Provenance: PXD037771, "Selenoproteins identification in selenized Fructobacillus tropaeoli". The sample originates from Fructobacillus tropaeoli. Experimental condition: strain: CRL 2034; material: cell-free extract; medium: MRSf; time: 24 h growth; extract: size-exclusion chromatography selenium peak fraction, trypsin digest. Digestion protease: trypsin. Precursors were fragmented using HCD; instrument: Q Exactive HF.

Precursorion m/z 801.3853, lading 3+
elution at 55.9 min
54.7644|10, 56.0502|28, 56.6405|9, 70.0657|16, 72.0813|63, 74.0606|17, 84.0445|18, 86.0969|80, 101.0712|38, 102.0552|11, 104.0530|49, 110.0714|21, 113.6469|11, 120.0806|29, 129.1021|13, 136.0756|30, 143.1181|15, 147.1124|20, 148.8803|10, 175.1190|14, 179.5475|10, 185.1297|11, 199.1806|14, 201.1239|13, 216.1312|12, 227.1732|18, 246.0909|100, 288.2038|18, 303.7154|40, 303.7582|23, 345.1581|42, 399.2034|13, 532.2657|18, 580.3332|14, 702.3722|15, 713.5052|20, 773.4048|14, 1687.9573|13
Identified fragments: 175.1190 is y1; 288.2038 is y2; 532.2657 is y4; 702.3722 is y6; 773.4048 is y7; 246.0909 is b2; 345.1581 is b3; 72.0813 is imm V; 84.0445 is imm E-H2O; 86.0969 is imm L/I; 101.0712 is imm Q; 102.0552 is imm E; 104.0530 is imm M; 110.0714 is imm H; 136.0756 is imm Y
Match: MNVVINYHSDEAGAQAAVDEIR, 0.90
Monoisotopic mass: 2401.1332 Da
Precursor error: +0.4 ppm
Matched intensity: 59%
Bonds covered: 7 of 21
Taxon: Fructobacillus tropaeoli
Neutral mass: 2401.134 Da
Residues the ladder does not order: M1-N2, V4-Q15, A17-V18, D19-E20